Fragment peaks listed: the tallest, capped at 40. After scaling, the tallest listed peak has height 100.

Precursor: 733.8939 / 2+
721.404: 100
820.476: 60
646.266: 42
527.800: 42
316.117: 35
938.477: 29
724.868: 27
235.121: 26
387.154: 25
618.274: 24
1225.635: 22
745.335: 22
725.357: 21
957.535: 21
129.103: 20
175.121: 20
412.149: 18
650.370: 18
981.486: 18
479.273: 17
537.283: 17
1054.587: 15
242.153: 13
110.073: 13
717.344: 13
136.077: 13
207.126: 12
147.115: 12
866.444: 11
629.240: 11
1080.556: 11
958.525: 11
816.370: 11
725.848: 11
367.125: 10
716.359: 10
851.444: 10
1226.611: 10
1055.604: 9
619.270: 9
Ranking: {"IQSSISGVTAAYNR": 0.65}
Precursor neutral mass: 1465.773 Da
Fragment annotation: Imm-Y (136.077), y1+ (175.121), b2+ (242.153), y8+ (851.444), y9+ (938.477), y12+ (1225.635)

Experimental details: Biological source: Homo sapiens. The sample: strain: HK-2; material: cells. Proteins were proteolysed with trypsin. Acquired on Q Exactive with HCD.